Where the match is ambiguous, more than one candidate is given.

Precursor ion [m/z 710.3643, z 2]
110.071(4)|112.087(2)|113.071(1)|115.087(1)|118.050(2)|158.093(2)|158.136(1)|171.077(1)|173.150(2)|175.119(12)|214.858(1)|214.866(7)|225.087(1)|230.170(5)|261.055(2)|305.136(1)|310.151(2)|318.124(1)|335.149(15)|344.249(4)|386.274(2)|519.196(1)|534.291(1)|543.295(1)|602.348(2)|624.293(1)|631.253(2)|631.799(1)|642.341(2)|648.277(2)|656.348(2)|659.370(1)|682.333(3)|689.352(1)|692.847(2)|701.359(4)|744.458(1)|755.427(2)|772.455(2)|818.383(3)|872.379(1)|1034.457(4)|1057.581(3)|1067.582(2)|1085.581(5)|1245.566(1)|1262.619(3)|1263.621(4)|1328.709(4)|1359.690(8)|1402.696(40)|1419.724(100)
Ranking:
- [TMT6plex]-RSEGLPSEC[Carbamidomethyl]R (0.99)
PTMs: a TMT 6/10/11-plex tag on the N-terminus and carbamidomethylation on C9 | Elemental formula: C54[13C]4H99N18[15N]O20S | Calculated monoisotopic mass: 1418.7139 Da | Mass error: +0.1 ppm | Explained intensity: 64% | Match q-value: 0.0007 | Protein match: Homeodomain-only protein (HOPX, Q9BPY8) | Protein positions: 60-69 | Species: Homo sapiens | Observed mass: 1418.714 Da | Order not fixed by the main ion series: S2-E3, P6-E8
Ion assignments:
175.119,y1
335.149,y2
648.277,y5
818.383,y7
1034.457,y9
386.274,b1
602.348,b3
659.370,b4
772.455,b5
1085.581,b8
543.295,b8^2
158.093,y1-NH3
318.124,y2-NH3
631.253,y5-NH3
642.341,b4-NH3
755.427,b5-NH3
1067.582,b8-H2O
534.291,b8-H2O^2
744.458,a5
1057.581,a8
701.359,precursor-H2O^2
1419.724,precursor
112.087,R-NH3 immonium
230.170,intact tag

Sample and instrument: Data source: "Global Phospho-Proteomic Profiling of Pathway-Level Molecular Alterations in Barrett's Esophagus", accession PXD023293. The material is from Homo sapiens. Experimental condition: material: esophageal biopsy; multiplexed: Barrett's esophagus, paired adjacent normal and non-Barrett's control biopsies. The peptides come from proteins digested with trypsin. The instrument used was Q Exactive HF-X. The software merged each recognised isotope cluster into one peak at charge 1.